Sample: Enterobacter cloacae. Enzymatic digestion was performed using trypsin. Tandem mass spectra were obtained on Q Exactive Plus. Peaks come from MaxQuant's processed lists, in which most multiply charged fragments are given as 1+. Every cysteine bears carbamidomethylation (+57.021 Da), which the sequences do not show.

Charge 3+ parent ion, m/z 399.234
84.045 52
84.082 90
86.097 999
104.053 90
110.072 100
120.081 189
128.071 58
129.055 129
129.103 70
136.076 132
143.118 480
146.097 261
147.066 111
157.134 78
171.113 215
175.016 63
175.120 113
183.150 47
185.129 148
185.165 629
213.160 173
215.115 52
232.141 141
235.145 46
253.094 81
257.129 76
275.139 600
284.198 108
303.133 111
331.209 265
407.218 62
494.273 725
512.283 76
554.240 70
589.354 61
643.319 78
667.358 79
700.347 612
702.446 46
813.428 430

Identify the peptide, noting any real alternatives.
VLAVIGMLHDK
Match confidence: 99%
Close rivals: nothing close

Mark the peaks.
immonium K-NH3 = 84.082 | immonium L/I = 86.097 | immonium M = 104.053 | immonium H = 110.072 | y1-H2O = 129.103 | int AV-CO = 143.118 | int LA-CO = 157.134 | int AV = 171.113 | int LA = 185.129 | a2 = 185.165 | b2 = 213.160 | int HD = 253.094 | b3 = 284.198 | y7^2 = 407.218 | y4-H2O = 494.273 | y4 = 512.283 | y5 = 643.319 | y6 = 700.347 | y7 = 813.428

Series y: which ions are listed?
y4, y5, y6 and y7.

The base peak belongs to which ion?
The identity of the m/z 86.097 peak is immonium L/I: the immonium ion of leucine or isoleucine.